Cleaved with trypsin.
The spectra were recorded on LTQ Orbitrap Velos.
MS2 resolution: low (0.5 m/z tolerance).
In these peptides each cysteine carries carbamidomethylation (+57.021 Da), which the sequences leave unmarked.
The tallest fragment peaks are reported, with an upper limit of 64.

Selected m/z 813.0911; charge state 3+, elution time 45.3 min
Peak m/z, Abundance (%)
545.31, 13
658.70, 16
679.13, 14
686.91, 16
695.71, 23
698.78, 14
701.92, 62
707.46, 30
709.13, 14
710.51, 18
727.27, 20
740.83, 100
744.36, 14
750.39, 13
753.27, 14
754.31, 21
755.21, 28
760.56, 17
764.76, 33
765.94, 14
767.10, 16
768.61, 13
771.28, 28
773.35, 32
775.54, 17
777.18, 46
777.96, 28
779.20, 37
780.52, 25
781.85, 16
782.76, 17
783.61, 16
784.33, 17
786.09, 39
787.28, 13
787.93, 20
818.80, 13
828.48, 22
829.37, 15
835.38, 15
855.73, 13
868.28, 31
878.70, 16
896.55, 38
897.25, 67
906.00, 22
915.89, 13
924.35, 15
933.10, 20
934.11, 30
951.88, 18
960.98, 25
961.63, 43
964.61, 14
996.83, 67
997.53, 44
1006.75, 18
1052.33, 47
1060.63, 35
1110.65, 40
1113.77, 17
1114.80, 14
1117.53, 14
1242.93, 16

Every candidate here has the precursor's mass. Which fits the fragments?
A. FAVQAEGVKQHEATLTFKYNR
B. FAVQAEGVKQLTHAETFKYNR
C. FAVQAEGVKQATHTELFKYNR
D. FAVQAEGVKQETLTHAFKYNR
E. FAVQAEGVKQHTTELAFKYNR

A - FAVQAEGVKQHEATLTFKYNR.

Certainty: secure, 99%
Peak identities: 727.27 (y5), 754.31 (y12++), 784.33 (b8-H2O), 818.80 (y13++), 828.48 (y6), 829.37 (y6 M+1), 868.28 (y14++), 896.55 (y15++), 960.98 (y16++), 996.83 (y17++), 1060.63 (y18++), 1113.77 (y9), 1114.80 (y9 M+1)